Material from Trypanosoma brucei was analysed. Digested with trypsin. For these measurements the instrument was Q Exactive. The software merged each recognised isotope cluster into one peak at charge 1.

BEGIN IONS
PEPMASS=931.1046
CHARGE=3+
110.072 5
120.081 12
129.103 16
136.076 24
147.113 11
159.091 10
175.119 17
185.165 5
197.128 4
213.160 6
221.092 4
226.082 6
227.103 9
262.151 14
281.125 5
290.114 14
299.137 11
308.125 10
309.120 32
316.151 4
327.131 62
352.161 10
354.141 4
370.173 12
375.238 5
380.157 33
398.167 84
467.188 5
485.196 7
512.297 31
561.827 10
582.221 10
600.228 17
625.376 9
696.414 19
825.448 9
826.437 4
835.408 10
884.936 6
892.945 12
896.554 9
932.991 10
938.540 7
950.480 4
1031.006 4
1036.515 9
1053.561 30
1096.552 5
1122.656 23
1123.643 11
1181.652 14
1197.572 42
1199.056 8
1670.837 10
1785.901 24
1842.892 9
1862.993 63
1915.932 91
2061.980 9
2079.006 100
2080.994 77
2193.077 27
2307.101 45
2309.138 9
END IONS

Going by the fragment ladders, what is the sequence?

For precursor m/z 931.1046 and charge 3+: neutral mass 2790.292 Da.

y ions in order from the C-terminus, measured from water plus a proton (19.018):
y1 175.119: +156.101 = R
y2 262.151: +87.032 = S
y3 375.238: +113.087 = L/I
y4 512.297: +137.059 = H
y5 625.376: +113.079 = L/I
y6 696.414: +71.038 = A
y7 825.448: +129.034 = E
y8 938.540: +113.092 = L/I
y9 1053.561: +115.021 = D
y10 1181.652: +128.091 = K
y ion 1670.837: +489.185 = a stretch of undetermined residues
y ion 1915.932: +245.095 = a gap that could be M + N
y ion 2079.006: +163.074 = Y
y ion 2307.101: +228.095 = a gap that could be D + L/I, or E + V, or M + P, or N + N
From the last y ion up to MH+: 484.20 = a stretch of undetermined residues

Reading from the N-terminal end, the b series starts at a proton (1.007):
b ion 226.082: +225.075 = a stretch of undetermined residues
b ion 327.131: +101.049 = T
b ion 398.167: +71.036 = A
b ion 485.196: +87.029 = S
b ion 600.228: +115.032 = D

Across the two ladders, b 600.228 to the complement of y 2079.006: 113.07 = L/I

Sequence with mass gaps: [225.075]TASDLY[245.095][489.185]KDLEALHLSR. L stands for leucine or isoleucine, which have the same mass.

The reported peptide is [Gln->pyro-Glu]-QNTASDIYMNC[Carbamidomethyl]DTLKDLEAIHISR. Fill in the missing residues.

The gap of 225.075 is [Gln->pyro-Glu]-QN, calculated 225.075.
The gap of 245.095 is MN, calculated 245.083.
The gap of 489.185 is C[Carbamidomethyl]DTL, calculated 489.189.
Whole peptide: calculated 2790.295 Da, measured 2790.292.

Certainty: 0.99
Peak identities: 2079.006 is y17+; 1915.932 is y16+; 398.167 is b4+; 327.131 is b3+; 2307.101 is y19+; 1197.572 is y20++; 380.157 is b4-H2O+; 309.120 is b3-H2O+; 512.297 is y4+; 1053.561 is y9+; 136.076 is imm(Y); 696.414 is y6+; 175.119 is y1+; 600.228 is b6+; 1181.652 is y10+; 262.151 is y2+; 370.173 is a4+; 892.945 is y15++; 299.137 is a3+; 582.221 is b6-H2O+; 1670.837 is y14+; 2061.980 is y17-NH3+; 825.448 is y7+; 625.376 is y5+; 938.540 is y8+; 485.196 is b5+; 226.082 is b2+; 1096.552 is y18++; 375.238 is y3+; 467.188 is b5-H2O+; 110.072 is imm(H); 1031.006 is y17-H2O++; 316.151 is int(SDI)